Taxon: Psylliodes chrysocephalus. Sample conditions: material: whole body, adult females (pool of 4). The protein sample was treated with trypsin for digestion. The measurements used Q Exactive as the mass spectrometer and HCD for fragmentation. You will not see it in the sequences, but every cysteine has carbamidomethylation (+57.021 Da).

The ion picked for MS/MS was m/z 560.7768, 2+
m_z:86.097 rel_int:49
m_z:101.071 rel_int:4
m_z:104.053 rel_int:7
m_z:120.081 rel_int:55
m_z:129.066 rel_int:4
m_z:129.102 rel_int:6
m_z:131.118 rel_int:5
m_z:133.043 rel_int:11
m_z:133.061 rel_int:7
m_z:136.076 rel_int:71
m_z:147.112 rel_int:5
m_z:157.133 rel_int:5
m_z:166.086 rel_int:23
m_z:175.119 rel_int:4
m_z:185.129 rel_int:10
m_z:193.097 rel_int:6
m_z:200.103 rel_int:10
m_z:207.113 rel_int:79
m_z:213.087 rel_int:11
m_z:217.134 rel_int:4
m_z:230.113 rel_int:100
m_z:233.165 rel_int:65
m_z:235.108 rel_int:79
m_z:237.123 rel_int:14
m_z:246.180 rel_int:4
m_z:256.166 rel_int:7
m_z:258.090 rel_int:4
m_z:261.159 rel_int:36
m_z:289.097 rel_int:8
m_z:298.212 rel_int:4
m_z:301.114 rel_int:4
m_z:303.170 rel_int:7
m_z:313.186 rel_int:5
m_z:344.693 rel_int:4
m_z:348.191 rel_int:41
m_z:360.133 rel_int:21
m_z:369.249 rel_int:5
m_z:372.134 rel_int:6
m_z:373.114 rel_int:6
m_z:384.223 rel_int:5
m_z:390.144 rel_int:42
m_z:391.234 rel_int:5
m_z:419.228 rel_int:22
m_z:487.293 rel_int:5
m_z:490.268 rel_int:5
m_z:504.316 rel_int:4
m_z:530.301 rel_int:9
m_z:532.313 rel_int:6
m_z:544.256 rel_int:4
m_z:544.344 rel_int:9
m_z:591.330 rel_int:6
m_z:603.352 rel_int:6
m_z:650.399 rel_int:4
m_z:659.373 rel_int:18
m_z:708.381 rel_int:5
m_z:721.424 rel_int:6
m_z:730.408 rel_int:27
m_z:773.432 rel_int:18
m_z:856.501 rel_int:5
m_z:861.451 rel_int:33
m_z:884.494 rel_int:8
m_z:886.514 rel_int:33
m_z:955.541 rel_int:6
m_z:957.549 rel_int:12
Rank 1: AYLALAQCPN (0.99)
Modified residues: only the fixed ones
Precursor mass error: +0.7 ppm
Cleavages seen: 8 of 9
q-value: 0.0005
From protein: Apolipophorin (PSYICH_LOCUS3168, A0A9P0CET2)
Protein positions: 540-549
Taxon: Psylliodes chrysocephalus
Termini: one end was not made by the enzyme
Peak identities: 86.097 [L/I immonium], 101.071 [Q immonium], 133.043 [C(cam) immonium], 133.061 [y1], 136.076 [Y immonium], 157.133 [LA-CO internal], 185.129 [LA internal], 200.103 [AQ internal], 207.113 [a2], 213.087 [y2-NH3], 230.113 [y2], 235.108 [b2], 256.166 [ALA internal], 258.090 [CP internal], 289.097 [QC internal], 298.212 [LAL internal], 313.186 [LAQ internal], 348.191 [b3], 360.133 [AQC internal], 369.249 [LALA internal], 372.134 [y3-H2O], 373.114 [y3-NH3], 384.223 [ALAQ internal], 390.144 [y3], 391.234 [a4], 419.228 [b4], 504.316 [a5], 532.313 [b5], 603.352 [b6]